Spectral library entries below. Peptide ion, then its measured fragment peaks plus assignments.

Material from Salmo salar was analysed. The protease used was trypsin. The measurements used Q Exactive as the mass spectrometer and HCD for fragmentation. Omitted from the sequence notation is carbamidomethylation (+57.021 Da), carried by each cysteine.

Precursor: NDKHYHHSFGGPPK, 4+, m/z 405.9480
<pre>
104.053, 211
110.072, 919 [imm. H]
120.081, 759 [imm. F]
127.086, 89 [internal-GP-CO]
129.102, 999 [y1-H2O+]
130.086, 225 [y1-NH3+]
136.076, 197 [imm. Y]
147.113, 485 [y1+]
155.082, 101 [internal-GP]
171.112, 77 [y3++]
175.119, 163
186.124, 67
200.102, 89
202.082, 66 [a2+]
207.112, 233
210.024, 103
212.102, 85 [internal-GGP]
223.063, 101
225.098, 122 [internal-HS]
226.119, 86
226.155, 138 [y2-H2O+]
231.124, 154
244.166, 430 [y2+]
273.134, 67
274.975, 72
301.134, 164
340.488, 63 [b8+++]
341.220, 395 [y3+]
342.219, 72
348.214, 209
356.726, 266
368.495, 71
371.239, 165
374.504, 133
387.908, 110
388.190, 72
398.239, 105 [y4+]
408.515, 88 [b10+++]
421.848, 88
427.522, 100 [b11+++]
444.198, 123
453.207, 78
455.261, 316 [y5+]
458.697, 68
464.572, 71 [y12+++]
466.707, 158 [b7++]
475.262, 102
486.208, 66
492.707, 95
497.242, 103
499.773, 93
500.264, 98
501.717, 64 [b8-NH3++]
502.910, 78 [y13+++]
510.225, 111 [b8++]
544.300, 87
575.252, 74 [b9-NH3++]
583.760, 108 [b9++]
602.321, 104 [y6+]
623.263, 129
632.279, 95
640.777, 65 [b11++]
641.282, 195
674.381, 65
</pre>
Confidence: 99%

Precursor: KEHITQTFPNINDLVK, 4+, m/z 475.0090
<pre>
101.072, 47 [imm. Q]
103.055, 70
110.071, 53 [imm. H]
115.087, 36
120.081, 999 [imm. F]
120.090, 31
129.102, 156 [y1-H2O+]
130.086, 129 [y1-NH3+]
136.076, 61
147.113, 275 [y1+]
167.082, 92
184.107, 52 [internal-PN-CO]
185.092, 43
185.166, 33
201.123, 42 [internal-DL-CO]
212.103, 367 [internal-PN]
221.128, 46
228.134, 37 [internal-NI]
229.118, 54 [internal-DL]
230.077, 104 [internal-ND]
230.114, 53 [internal-TQ]
246.181, 152 [y2+]
251.151, 37 [internal-HI]
259.140, 30
267.109, 34 [internal-EH]
274.149, 31
280.165, 155
313.684, 37
315.169, 29
343.162, 225 [internal-IND]
351.683, 70
359.264, 72 [y3+]
360.689, 72 [b6-NH3++]
369.200, 59 [b6++]
395.204, 35 [b3+]
397.215, 49
401.714, 30
402.706, 37
410.719, 256 [b7-H2O++]
419.726, 201 [b7++]
456.760, 34 [y8++]
459.245, 55
461.740, 31
470.257, 53
470.752, 33 [prec-NH3++++]
479.260, 88
484.252, 75 [b8-H2O++]
493.258, 93 [b8++]
508.290, 31 [b4+]
520.203, 37
571.301, 42 [y5-NH3+]
588.333, 209 [y5+]
599.306, 31
609.338, 43 [b5+]
693.376, 32
701.414, 60 [y6+]
711.406, 36
737.386, 41 [b6+]
815.456, 42 [y7+]
816.447, 32
820.427, 80 [b7-H2O+]
838.437, 63 [b7+]
912.502, 35 [y8+]
985.505, 95 [b8+]
</pre>
Confidence: 99%